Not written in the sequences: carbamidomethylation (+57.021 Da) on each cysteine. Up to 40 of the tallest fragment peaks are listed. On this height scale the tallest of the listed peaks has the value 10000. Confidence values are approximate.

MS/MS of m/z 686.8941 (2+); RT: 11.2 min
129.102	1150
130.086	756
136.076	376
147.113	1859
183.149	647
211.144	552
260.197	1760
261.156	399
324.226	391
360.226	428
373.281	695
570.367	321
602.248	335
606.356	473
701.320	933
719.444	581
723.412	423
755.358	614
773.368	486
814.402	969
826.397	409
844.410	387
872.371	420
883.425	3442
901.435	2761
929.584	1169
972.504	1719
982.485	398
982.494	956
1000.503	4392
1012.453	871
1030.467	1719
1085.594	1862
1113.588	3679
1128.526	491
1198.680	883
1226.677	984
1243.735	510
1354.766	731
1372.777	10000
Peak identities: 129.102 is y1-H2O, 130.086 is y1-NH3, 147.113 is y1, 260.197 is y2, 373.281 is y3, 602.248 is b5, 701.320 is b6, 814.402 is b7, 883.425 is b8-H2O, 901.435 is b8, 972.504 is a9, 982.494 is b9-H2O, 1000.503 is b9, 1085.594 is a10, 1113.588 is b10, 1198.680 is a11, 1226.677 is b11, 1243.735 is y11, 1372.777 is parent
ID: ERDSNVLSVIIK (0.99)
Precursor mass error: +1.1 ppm; Matched intensity: 76%; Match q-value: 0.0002

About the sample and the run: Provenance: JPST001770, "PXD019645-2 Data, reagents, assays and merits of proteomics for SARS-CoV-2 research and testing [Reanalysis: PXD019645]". Enzymatic digestion was performed using trypsin. The mass spectrometer was Orbitrap Fusion Lumos.